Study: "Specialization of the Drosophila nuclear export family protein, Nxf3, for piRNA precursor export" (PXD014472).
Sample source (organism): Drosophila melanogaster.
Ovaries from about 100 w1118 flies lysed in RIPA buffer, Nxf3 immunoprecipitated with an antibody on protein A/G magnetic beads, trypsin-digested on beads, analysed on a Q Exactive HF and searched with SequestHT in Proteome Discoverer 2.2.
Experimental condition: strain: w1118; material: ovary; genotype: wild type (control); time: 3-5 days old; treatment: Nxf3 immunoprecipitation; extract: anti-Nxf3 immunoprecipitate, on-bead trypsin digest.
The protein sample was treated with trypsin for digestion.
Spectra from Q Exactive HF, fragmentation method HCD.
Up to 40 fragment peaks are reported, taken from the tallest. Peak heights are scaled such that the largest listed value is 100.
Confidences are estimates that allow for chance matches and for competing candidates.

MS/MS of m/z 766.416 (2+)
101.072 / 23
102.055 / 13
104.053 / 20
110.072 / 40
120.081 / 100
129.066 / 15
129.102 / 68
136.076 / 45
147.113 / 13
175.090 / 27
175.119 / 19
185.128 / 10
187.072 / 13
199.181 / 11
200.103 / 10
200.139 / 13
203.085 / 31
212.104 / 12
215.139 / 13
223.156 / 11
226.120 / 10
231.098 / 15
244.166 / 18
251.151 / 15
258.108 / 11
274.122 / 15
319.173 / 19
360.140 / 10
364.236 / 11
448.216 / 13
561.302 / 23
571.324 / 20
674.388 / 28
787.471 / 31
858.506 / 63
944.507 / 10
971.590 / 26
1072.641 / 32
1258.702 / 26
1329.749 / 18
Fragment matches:
175.119: y1 +R
319.173: y3 +SG
448.216: y4 +E
561.302: y5 +L
674.388: y6 +I
787.471: y7 +L
858.506: y8 +A
971.590: y9 +I
1072.641: y10 +T
1258.702: y12 +GE
1329.749: y13 +A
203.085: b2 +MA
274.122: b3 +A
175.090: a2
101.072: AG-CO internal
129.066: AG internal
185.128: IA internal
187.072: GE internal
200.103: AAG internal
215.139: TI internal
231.098: ET internal
258.108: AGE internal
102.055: immonium E
104.053: immonium M
Suggested sequence: MAAGETIALILESGR (confident, 99%)
Modifications: none
Formula: C65H114N18O22S
Calculated mass: 1530.8076 Da
Bond coverage: 11 of 14
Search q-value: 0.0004
Protein match: Interferon-related developmental regulator 1 (Ifrd1, Q9VQI5)
Stretches of unproven order: M1-A2, G4-E5, S13-G14